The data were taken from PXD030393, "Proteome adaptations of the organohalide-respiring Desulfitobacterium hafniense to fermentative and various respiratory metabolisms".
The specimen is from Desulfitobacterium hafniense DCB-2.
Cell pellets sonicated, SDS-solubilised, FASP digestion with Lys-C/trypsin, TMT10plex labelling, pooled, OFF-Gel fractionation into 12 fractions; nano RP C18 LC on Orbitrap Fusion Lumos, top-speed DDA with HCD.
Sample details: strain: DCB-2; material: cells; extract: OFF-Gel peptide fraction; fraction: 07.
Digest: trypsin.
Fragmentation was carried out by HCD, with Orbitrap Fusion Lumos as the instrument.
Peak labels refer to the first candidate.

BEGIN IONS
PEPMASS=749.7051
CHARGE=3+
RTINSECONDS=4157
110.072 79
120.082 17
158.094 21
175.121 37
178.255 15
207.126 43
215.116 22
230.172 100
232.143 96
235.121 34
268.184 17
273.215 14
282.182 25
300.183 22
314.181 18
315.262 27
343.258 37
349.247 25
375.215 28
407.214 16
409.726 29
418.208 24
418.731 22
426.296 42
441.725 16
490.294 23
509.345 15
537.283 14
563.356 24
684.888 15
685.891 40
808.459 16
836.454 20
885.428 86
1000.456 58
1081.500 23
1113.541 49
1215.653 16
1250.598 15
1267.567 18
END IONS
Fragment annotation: 110.072: imm H, 120.082: imm F, 158.094: y1-NH3, 175.121: y1, 207.126: PH-CO internal, 215.116: y2-NH3, 230.172: cleaved tag, 232.143: y2, 235.121: PH internal, 314.181: b3++, 315.262: a1, 343.258: b1, 407.214: b5++, 426.296: b2-CH4SO, 441.725: b6-H2O++, 490.294: b2, 537.283: y5, 563.356: b3-CH4SO, 836.454: b6-CH4SO, 885.428: y8, 1000.456: y9, 1113.541: y10, 1250.598: y11
Plausible peptides: {"[+229.1629]-LM[+15.9949]HADSPHLDGQYASFGR": "99%"}
Modified residues: a TMT 6/10/11-plex tag on the N-terminus and oxidation on M2
Chemical formula: C95[13C]4H148N27[15N]O30S
Calculated monoisotopic mass: 2246.0741 Da
Precursor error: +8.6 ppm
Protein: Peptidyl-prolyl cis-trans isomerase (Dhaf_2997, B8FYU7)
Location: 116-133
Stretches of unproven order: A4-D5, S6-P7, G11-Y13, A14-F16